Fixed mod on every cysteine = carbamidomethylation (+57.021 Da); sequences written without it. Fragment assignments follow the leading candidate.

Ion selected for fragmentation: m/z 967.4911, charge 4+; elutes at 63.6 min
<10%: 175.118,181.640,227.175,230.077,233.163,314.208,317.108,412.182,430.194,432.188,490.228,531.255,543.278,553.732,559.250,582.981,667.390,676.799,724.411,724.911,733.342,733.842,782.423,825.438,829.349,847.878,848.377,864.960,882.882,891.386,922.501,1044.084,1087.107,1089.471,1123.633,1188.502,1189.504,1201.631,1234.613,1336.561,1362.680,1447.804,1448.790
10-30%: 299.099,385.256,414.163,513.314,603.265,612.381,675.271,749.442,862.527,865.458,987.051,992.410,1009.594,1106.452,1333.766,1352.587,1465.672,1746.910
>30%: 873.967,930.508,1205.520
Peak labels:
- 175.12: y1 +R
- 385.26: y3 +PL
- 513.31: y4 +Q
- 612.38: y5 +V
- 749.44: y6 +H
- 862.53: y7 +L
- 1009.59: y8 +F
- 1123.63: y9 +N
- 1333.77: y11 +PL
- 667.39: y11^2
- 1447.80: y12 +N
- 724.41: y12^2
- 825.44: y14^2 +SD
- 1746.91: y15 +P
- 873.97: y15^2
- 582.98: y15^3
- 930.51: y16^2 +L
- 987.05: y17^2 +I
- 1087.11: y19^2 +SL
- 675.27: b7
- 829.35: b9 +PG
- 992.41: b10 +Y
- 1106.45: b11 +N
- 1205.52: b12 +V
- 1352.59: b13 +F
- 1465.67: b14 +I
- 864.96: y15-H2O^2
- 865.46: y15-NH3^2
- 1188.50: b12-NH3
- 227.18: internal-LI
- 230.08: internal-ND
- 299.10: internal-NDS-H2O
- 314.21: internal-SLI
- 317.11: internal-NDS
- 414.16: internal-PSDN
- 430.19: internal-INDS
- 432.19: internal-NPGY
- 490.23: internal-FIND
- 531.26: internal-PGYNV
- 724.91: y12^2 isotope
- 1189.50: b12-NH3 isotope
Potential peptides:
1. PYGEGGNPGYNVFINDSLILPSDNPLNFLHVQPLR (low)
2. YPGEGGNPGYNVFINDSLILPSDNPLNFLHVQPLR (very low)

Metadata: Organism: Saccharomyces cerevisiae. Vacuole isolation from stationary-phase cells; digestion with the Preomics iST kit; label-free DDA on an Orbitrap Eclipse with FAIMS (-45/-65 V); Proteome Discoverer search against UniProt yeast, 1% FDR. The sample: strain: BY4741; material: isolated vacuoles; genotype: vps35 deletion; time: stationary phase. Protein cleavage by trypsin. Setup: Orbitrap Eclipse, HCD.